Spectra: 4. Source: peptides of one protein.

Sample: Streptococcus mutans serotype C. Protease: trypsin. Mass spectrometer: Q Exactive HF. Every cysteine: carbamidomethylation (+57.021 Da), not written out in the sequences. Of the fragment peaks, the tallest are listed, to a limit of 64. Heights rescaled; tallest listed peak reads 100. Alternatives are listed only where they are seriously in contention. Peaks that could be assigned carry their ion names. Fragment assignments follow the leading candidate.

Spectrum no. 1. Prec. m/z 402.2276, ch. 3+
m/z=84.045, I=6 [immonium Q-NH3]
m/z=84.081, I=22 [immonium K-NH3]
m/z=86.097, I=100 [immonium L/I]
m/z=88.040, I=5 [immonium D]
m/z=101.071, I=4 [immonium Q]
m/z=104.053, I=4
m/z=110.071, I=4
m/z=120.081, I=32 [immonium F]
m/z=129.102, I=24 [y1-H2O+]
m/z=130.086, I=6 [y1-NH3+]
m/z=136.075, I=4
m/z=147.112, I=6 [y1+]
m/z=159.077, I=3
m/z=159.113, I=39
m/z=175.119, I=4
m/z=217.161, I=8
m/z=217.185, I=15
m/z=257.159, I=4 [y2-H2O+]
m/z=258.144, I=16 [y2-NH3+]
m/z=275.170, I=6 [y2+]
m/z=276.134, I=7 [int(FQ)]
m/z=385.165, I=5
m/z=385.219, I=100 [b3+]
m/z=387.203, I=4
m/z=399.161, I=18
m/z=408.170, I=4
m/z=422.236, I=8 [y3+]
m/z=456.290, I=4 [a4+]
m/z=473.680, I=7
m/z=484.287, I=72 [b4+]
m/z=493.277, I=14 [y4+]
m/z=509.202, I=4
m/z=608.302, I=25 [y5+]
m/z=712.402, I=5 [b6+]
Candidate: RLDVLDAFQK, very high, 99%

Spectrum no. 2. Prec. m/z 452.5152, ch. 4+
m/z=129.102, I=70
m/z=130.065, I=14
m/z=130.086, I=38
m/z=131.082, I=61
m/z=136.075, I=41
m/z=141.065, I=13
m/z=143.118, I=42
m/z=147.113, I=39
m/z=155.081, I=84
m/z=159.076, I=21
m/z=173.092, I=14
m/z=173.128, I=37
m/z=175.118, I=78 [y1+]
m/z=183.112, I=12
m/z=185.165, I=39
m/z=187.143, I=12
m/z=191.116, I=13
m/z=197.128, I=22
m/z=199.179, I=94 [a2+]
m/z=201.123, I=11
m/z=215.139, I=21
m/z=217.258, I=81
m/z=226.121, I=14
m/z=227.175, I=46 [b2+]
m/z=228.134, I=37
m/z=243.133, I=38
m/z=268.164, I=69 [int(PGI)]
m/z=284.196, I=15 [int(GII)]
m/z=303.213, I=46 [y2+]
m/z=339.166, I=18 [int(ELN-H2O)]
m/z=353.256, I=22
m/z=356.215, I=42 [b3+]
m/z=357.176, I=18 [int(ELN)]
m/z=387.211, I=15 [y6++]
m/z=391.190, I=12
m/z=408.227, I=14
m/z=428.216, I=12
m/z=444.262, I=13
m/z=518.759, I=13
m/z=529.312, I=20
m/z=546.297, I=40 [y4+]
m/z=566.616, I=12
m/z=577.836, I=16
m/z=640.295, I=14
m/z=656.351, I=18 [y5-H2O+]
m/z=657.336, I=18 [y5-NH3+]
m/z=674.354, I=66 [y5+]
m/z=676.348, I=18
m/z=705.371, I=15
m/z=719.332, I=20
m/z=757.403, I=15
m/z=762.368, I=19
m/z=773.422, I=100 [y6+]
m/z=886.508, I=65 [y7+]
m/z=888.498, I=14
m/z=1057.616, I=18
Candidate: LLELNAPGIIVQNEKR, very high, 99%

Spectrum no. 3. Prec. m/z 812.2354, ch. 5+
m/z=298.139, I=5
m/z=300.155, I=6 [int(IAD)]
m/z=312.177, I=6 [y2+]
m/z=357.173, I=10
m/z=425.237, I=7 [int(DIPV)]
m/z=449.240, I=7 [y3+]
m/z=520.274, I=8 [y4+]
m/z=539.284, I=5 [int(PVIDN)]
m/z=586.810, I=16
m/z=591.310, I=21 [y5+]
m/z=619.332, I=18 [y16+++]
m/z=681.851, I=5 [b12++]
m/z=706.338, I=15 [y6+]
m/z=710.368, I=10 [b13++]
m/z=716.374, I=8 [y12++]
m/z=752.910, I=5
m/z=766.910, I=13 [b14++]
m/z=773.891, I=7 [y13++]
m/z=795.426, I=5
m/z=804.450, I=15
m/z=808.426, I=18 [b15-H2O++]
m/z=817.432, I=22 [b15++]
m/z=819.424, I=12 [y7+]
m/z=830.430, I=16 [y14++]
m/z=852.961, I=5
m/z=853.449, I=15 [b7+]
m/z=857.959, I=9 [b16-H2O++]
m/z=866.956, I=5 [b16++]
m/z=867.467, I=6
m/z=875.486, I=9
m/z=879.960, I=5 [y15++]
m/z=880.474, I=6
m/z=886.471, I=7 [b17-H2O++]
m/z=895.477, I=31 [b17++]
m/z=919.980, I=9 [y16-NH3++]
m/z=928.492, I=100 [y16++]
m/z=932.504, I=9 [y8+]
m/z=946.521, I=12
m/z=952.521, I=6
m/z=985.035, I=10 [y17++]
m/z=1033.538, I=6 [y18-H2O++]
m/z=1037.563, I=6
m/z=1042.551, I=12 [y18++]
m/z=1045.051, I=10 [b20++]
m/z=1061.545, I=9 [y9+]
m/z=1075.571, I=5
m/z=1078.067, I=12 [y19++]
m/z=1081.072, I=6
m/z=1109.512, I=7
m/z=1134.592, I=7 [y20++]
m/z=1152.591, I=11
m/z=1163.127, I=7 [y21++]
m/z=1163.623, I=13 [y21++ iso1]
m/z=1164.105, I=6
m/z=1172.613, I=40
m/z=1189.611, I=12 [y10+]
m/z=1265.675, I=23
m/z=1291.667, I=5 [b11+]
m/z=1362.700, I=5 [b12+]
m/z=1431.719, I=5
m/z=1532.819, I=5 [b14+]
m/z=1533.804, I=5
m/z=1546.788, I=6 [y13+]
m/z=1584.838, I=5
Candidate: LKDLGYYHSTLAGLTVGIADIPVIDNKQEIIDAAHHR, very high, 99%
Probable second peptide in the scan: IYGYDKLPTTLPEAAGTVGELTK, charge 3, m/z 813.10; its peaks: y8+ 804.45, y9+ 875.49, y10+ 946.52, b10+ 1152.59, y12+ 1172.61, b11+ 1265.68, y16+ 1584.84

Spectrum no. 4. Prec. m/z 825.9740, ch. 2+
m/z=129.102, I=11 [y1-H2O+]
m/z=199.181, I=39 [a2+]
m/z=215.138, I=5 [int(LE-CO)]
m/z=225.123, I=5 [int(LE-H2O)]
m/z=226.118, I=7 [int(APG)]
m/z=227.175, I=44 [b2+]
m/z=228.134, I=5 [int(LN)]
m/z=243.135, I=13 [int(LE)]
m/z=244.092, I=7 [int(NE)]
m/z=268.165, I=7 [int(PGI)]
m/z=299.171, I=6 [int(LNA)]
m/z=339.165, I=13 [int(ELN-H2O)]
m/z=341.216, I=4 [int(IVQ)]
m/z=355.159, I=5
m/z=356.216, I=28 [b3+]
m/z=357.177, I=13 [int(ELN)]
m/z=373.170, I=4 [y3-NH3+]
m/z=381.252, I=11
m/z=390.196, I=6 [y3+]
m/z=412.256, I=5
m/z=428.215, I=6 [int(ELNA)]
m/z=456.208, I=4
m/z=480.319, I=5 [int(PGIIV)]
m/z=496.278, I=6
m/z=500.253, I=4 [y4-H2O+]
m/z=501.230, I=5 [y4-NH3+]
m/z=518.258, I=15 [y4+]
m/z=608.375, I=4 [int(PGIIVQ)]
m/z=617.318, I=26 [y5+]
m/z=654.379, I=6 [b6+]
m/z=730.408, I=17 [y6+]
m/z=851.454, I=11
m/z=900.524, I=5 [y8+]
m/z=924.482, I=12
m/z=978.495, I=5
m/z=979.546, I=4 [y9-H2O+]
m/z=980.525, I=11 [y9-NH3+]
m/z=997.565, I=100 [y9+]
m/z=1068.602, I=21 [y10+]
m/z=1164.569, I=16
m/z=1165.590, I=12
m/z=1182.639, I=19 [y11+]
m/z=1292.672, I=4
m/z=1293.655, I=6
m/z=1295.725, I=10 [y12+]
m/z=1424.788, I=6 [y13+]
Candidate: LLELNAPGIIVQNEK, very high, 99%

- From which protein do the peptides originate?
  DNA-directed RNA polymerase subunit beta' (rpoC, Q8DS47).

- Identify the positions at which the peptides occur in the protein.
  RLDVLDAFQK (210-219), LLELNAPGIIVQNEK (272-286), LLELNAPGIIVQNEKR (272-287), LKDLGYYHSTLAGLTVGIADIPVIDNKQEIIDAAHHR (644-680).

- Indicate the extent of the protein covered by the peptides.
  In residues: 63 of 1209, or 5%.